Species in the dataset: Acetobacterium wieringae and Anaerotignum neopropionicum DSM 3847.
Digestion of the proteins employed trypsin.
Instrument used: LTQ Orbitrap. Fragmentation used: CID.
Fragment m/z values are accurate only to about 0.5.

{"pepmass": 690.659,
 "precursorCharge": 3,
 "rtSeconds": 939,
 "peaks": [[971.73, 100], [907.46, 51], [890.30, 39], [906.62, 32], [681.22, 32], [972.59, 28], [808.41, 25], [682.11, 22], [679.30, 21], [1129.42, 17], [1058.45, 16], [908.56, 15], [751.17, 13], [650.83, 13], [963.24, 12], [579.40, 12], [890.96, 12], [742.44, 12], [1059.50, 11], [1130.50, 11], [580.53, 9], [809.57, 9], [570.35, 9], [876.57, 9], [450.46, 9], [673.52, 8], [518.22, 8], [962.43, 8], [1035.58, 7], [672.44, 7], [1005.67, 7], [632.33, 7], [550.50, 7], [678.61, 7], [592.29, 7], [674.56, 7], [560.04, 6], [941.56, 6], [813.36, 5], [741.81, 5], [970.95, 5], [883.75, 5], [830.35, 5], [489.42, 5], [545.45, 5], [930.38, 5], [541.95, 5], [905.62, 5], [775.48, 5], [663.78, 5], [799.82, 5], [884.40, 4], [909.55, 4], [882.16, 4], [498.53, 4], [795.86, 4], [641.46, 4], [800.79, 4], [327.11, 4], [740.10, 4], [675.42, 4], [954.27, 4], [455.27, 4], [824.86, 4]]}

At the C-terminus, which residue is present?
Lysine (K).

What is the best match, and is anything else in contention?
KYYDENKASYDTSTVSAK (99%)

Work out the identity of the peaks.
592.29 -> y6; 808.41 -> y8; 1058.45 -> y10; 1129.42 -> y11; 751.17 -> y14^2+; 890.30 -> y16^2+; 971.73 -> y17^2+; 455.27 -> b3; 570.35 -> b4; 813.36 -> b6; 941.56 -> b7; 681.22 -> b5-H2O; 809.57 -> y8 isotope; 1059.50 -> y10 isotope; 1130.50 -> y11 isotope